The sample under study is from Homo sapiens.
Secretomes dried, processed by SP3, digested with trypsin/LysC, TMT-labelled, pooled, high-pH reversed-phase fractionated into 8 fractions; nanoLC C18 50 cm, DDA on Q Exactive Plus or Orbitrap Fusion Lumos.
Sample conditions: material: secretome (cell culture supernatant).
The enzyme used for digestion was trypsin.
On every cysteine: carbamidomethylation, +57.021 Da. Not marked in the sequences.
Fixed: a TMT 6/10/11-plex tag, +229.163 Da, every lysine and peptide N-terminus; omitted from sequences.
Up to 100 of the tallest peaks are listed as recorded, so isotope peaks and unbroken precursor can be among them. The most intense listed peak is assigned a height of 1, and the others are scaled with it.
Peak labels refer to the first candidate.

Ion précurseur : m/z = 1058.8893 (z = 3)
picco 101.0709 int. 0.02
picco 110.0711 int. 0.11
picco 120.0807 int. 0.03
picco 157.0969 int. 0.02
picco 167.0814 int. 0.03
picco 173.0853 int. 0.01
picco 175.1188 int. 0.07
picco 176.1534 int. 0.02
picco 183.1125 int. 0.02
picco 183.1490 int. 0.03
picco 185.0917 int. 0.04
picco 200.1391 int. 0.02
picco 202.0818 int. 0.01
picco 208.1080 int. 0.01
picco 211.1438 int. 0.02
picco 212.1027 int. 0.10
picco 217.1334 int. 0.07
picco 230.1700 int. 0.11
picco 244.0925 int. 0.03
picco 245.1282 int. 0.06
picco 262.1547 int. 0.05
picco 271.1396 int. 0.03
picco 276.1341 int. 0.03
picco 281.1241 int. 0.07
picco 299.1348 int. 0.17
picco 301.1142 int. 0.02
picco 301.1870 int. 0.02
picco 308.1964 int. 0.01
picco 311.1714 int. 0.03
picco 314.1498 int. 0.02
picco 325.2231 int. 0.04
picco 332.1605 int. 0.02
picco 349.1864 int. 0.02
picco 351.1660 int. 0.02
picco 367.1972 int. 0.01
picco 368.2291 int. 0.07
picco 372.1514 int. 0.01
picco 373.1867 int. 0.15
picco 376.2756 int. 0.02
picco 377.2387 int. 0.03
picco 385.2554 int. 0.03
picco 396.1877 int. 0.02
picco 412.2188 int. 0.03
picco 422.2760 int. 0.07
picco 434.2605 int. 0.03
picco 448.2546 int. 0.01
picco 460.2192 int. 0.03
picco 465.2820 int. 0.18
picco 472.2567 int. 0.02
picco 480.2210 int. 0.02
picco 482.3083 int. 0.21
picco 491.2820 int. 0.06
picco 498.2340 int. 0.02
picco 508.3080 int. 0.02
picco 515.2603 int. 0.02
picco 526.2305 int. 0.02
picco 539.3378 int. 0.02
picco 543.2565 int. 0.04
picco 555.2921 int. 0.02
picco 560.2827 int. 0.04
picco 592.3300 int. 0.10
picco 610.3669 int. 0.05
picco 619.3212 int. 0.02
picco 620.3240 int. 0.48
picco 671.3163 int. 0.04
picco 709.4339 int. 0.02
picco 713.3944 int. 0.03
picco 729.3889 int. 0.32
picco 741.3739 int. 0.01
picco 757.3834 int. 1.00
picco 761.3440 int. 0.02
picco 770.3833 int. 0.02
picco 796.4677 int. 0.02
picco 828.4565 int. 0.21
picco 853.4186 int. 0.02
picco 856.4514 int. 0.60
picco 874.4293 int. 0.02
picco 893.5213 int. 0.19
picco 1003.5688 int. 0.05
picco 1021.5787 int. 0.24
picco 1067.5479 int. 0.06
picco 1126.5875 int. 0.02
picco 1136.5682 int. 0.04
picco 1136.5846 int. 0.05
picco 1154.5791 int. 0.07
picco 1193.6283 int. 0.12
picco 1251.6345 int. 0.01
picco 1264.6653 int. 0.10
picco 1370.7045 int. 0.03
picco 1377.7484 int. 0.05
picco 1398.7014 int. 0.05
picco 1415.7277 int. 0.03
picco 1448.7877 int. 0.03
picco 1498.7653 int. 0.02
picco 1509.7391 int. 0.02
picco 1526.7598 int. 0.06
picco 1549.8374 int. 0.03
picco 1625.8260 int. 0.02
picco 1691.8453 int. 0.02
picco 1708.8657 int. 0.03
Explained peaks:
- 175.1188: y1
- 385.2554: y3
- 482.3083: y4
- 610.3669: y5
- 709.4339: y6
- 796.4677: y7
- 893.5213: y8
- 1021.5787: y9
- 1193.6283: y11
- 1264.6653: y12
- 1377.7484: y13
- 1448.7877: y14
- 1549.8374: y15
- 377.2387: b1
- 434.2605: b2
- 491.2820: b3
- 620.3240: b4
- 757.3834: b5
- 856.4514: b6
- 1067.5479: b8
- 1154.5791: b9
- 1251.6345: b10
- 1398.7014: b11
- 1526.7598: b12
- 1625.8260: b13
- 368.2291: y3-NH3
- 465.2820: y4-NH3
- 1003.5688: y9-H2O
- 1136.5682: b9-H2O
- 1509.7391: b12-NH3
- 1708.8657: b14-H2O
- 592.3300: a4
- 729.3889: a5
- 828.4565: a6
- 1126.5875: a9
- 1370.7045: a11
- 1498.7653: a12
- 157.0969: int(SP-CO)
- 167.0814: int(SP-H2O)
- 183.1490: int(PL-CO)
- 185.0917: int(SP)
- 202.0818: int(NS)
- 211.1438: int(PL)
- 212.1027: int(PN)
- 217.1334: int(PF-CO)
- 244.0925: int(DQ)
- 245.1282: int(PF)
- 276.1341: int(FQ)
- 281.1241: int(PNS-H2O)
- 299.1348: int(PNS)
- 301.1142: int(GDQ)
- 308.1964: int(PPL)
- 311.1714: int(VPN)
- 314.1498: int(SPF-H2O)
- 332.1605: int(SPF)
- 372.1514: int(AGDQ)
- 373.1867: int(PFQ)
- 396.1877: int(PNSP)
- 412.2188: int(QPSV)
- 460.2192: int(SPFQ)
- 472.2567: int(PFQV)
- 543.2565: int(PNSPF)
- 671.3163: int(PNSPFQ)
- 101.0709: immonium Q
- 110.0711: immonium H
- 120.0807: immonium F
- 230.1700: whole tag
Interpretation: FGGEHVPNSPFQVTALAGDQPSVQPPLR
Estimated probability: 0.99
Modified residues: only the fixed ones; Chemical formula: C140[13C]4H221N38[15N]O42; Calculated mass: 3173.6461 Da; Matched intensity: 89%; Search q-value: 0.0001; Source protein: Filamin-A (FLNA, P21333); Location: 1726-1753; Protein's organism: Homo sapiens; Measured neutral mass: 3173.646 Da; Order taken from the database: P7-N8, G18-D19, P26-L27